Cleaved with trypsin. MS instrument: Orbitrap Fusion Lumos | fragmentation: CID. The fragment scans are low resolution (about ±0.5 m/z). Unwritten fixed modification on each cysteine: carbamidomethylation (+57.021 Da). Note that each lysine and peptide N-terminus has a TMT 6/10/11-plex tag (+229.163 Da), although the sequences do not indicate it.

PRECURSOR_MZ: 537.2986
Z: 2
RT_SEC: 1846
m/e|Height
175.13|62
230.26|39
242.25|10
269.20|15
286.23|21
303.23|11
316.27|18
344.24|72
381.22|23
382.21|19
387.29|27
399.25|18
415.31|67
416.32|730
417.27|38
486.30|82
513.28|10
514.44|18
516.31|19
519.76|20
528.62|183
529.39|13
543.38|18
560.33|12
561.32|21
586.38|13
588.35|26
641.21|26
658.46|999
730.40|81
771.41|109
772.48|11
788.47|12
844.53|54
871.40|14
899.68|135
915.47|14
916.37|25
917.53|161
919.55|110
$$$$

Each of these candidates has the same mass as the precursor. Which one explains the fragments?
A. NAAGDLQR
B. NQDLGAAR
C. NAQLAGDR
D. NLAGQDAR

Chosen: A (NAAGDLQR). Number of matched b and y ions: 12 for A, 4 for B, 6 for C and 5 for D.

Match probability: 99%
Fragment assignments: 658.46 = b5, 416.32 = y3, 528.62 = precursor-H2O^2, 899.68 = b7, 771.41 = b6, 486.30 = b3, 730.40 = y7, 344.24 = b1, 415.31 = b2, 175.13 = y1, 417.27 = y3 iso1, 387.29 = a2, 588.35 = y5, 286.23 = y2-NH3, 543.38 = b4, 303.23 = y2, 772.48 = b6 iso1